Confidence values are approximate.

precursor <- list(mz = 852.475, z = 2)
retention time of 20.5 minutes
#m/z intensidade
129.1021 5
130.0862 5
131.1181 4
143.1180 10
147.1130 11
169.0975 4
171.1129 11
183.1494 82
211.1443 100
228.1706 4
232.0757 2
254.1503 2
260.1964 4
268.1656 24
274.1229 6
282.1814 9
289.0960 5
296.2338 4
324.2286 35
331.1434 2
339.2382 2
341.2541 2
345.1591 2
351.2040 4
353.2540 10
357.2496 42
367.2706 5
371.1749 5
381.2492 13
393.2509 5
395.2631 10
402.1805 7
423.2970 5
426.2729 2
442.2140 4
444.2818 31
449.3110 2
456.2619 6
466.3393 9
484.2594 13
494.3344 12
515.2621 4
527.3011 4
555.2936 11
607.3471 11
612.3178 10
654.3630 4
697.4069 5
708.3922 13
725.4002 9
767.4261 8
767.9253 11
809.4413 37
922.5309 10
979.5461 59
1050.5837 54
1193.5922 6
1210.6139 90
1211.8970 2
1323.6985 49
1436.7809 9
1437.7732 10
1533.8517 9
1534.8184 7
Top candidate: VAPLLC[Carbamidomethyl]AGITTYSPLK (secure)
Chemical formula: C78H130N18O22S | Theoretical neutral mass: 1702.9328 Da | Bond coverage: 14 of 15 | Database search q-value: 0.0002 | Observed mass: 1702.935 Da | Stretches of unproven order: V1-A2
Peak assignments: 147.1130: y1 | 260.1964: y2 | 357.2496: y3 | 444.2818: y4 | 607.3471: y5 | 708.3922: y6 | 809.4413: y7 | 922.5309: y8 | 979.5461: y9 | 1050.5837: y10 | 1210.6139: y11 | 1323.6985: y12 | 1436.7809: y13 | 767.4261: y14++ | 171.1129: b2 | 268.1656: b3 | 381.2492: b4 | 494.3344: b5 | 654.3630: b6 | 725.4002: b7 | 129.1021: y1-H2O | 130.0862: y1-NH3 | 339.2382: y3-H2O | 426.2729: y4-H2O | 1193.5922: y11-NH3 | 143.1180: a2 | 353.2540: a4 | 466.3393: a5 | 697.4069: a7 | 169.0975: internal-AP | 183.1494: internal-PL-CO | 211.1443: internal-PL | 232.0757: internal-C[Carbamidomethyl]A | 274.1229: internal-LC[Carbamidomethyl] | 282.1814: internal-APL | 289.0960: internal-C[Carbamidomethyl]AG | 324.2286: internal-PLL | 345.1591: internal-LC[Carbamidomethyl]A | 395.2631: internal-APLL | 402.1805: internal-LC[Carbamidomethyl]AG | 484.2594: internal-PLLC[Carbamidomethyl] | 555.2936: internal-PLLC[Carbamidomethyl]A | 612.3178: internal-PLLC[Carbamidomethyl]AG | 767.9253: y14++ M+1 | 1437.7732: y13 M+1

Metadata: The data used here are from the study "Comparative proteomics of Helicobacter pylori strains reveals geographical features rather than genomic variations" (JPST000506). The protein sample was treated with trypsin for digestion.